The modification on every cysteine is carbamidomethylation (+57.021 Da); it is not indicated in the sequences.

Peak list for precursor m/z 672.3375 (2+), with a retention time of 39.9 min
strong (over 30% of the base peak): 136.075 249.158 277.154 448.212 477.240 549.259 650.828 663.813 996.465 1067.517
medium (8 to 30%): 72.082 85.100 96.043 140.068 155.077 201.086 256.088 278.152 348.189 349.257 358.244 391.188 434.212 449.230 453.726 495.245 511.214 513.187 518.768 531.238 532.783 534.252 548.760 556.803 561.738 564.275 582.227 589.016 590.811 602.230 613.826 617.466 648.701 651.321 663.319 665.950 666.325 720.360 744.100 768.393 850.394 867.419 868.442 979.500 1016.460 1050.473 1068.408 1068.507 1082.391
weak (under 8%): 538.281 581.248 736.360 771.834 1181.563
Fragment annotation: 391.188 -> y3 +SER, 448.212 -> y4 +G, 549.259 -> y5 +T, 720.360 -> y6 +K(carb), 867.419 -> y7 +F, 434.212 -> y7^2, 996.465 -> y8 +E, 1067.517 -> y9 +A, 534.252 -> y9^2, 590.811 -> y10^2 +L, 277.154 -> b2 +YL, 348.189 -> b3 +A, 477.240 -> b4 +E, 531.238 -> y5-H2O, 850.394 -> y7-NH3, 1050.473 -> y9-NH3, 249.158 -> a2, 663.319 -> p-H2O^2, 663.813 -> p-NH3^2, 201.086 -> internal-AE, 136.075 -> imm. Y
Shortlist:
#1 YLAEFK(carb)TGSER (confidence 0.90)
Modified residues: carbamylation on K6; Monoisotopic mass: 1342.6517 Da; Precursor error: +6.5 ppm; Intensity explained: 54%; Bonds covered: 8 of 10

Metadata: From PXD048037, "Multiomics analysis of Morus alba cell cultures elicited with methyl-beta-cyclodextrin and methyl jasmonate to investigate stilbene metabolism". Sampled organism(s): Morus alba. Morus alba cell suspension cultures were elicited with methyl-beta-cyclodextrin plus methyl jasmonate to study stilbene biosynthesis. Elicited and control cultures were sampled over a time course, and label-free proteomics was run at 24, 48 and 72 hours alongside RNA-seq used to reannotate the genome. The sample: material: suspension culture cells; extract: total protein, phenol extraction, tryptic digest. Digested with trypsin. Peptides were fragmented with CID and the spectra were recorded on 6550 iFunnel Q-TOF LC/MS.